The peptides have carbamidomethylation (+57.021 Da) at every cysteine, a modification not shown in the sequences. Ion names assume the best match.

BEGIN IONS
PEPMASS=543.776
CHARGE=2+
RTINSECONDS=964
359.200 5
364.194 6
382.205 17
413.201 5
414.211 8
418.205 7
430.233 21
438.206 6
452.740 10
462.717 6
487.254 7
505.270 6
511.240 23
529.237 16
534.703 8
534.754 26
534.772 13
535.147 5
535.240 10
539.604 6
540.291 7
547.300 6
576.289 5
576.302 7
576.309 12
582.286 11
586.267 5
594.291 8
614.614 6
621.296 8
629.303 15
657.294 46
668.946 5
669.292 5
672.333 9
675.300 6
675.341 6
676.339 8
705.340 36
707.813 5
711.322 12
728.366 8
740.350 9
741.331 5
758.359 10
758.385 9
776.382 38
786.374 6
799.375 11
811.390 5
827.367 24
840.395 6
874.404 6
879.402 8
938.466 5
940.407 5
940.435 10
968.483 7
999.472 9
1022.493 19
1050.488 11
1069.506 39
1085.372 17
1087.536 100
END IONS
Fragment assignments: 505.270 (y4); 576.302 (y5); 705.340 (y6); 776.382 (y7); 452.740 (y8++); 382.205 (b4); 582.286 (b6); 711.322 (b7); 940.435 (b9); 487.254 (y4-H2O); 758.359 (y7-H2O); 364.194 (b4-H2O); 534.772 (precursor-H2O++)
Interpretation: (-17.03)-QAKAEAEQTK
Reliability: very high
Intensity explained: 23%
Bonds covered: 7 of 9
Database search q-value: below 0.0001
Species: Chryseobacterium nematophagum
Measured neutral mass: 1085.537 Da

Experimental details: The sample material stems from Chryseobacterium nematophagum. The sample: material: culture supernatant (secreted proteins); genotype: wild type; time: overnight culture; extract: TCA precipitation. The digesting enzyme was trypsin. Measured on timsTOF HT.